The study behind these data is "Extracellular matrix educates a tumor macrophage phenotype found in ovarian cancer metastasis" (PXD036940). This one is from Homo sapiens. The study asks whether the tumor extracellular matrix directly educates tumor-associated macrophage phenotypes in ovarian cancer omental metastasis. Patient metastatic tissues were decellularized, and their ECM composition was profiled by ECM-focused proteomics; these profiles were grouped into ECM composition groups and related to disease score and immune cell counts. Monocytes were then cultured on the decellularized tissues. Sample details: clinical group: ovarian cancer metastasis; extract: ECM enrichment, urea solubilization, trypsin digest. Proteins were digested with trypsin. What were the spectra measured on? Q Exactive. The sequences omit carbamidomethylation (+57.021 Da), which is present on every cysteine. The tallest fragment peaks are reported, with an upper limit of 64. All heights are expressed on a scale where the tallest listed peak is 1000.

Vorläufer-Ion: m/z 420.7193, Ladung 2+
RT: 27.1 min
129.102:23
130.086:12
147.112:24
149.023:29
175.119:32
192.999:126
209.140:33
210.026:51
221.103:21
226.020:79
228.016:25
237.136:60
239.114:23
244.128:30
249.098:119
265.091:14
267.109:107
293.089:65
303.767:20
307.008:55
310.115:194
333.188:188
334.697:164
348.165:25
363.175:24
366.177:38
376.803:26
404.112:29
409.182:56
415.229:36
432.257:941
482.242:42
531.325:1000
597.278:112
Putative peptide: DGHVERK
Reliability: high
Molecular formula: C34H57N13O12
Theoretical neutral mass: 839.4250 Da
Mass error: -1.1 ppm
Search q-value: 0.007
Source protein: ADP-ribose pyrophosphatase, mitochondrial (NUDT9, Q9BW91)
Species: Homo sapiens
Residues the ladder does not order: D1-G2, E5-R6
Fragment annotation:
129.102:23 = y1-18
130.086:12 = y1-17
147.112:24 = y1
149.023:29 = unknown
175.119:32 = unknown
192.999:126 = unknown
209.140:33 = HV-28 internal
210.026:51 = unknown
221.103:21 = unknown
226.020:79 = unknown
228.016:25 = unknown
237.136:60 = HV internal
239.114:23 = unknown
244.128:30 = unknown
249.098:119 = unknown
265.091:14 = unknown
267.109:107 = unknown
293.089:65 = unknown
303.767:20 = unknown
307.008:55 = unknown
310.115:194 = b3
333.188:188 = unknown
334.697:164 = y5^2
348.165:25 = HVE-18 internal
363.175:24 = unknown
366.177:38 = HVE internal
376.803:26 = unknown
404.112:29 = unknown
409.182:56 = b4
415.229:36 = y3-17
432.257:941 = y3
482.242:42 = unknown
531.325:1000 = y4
597.278:112 = unknown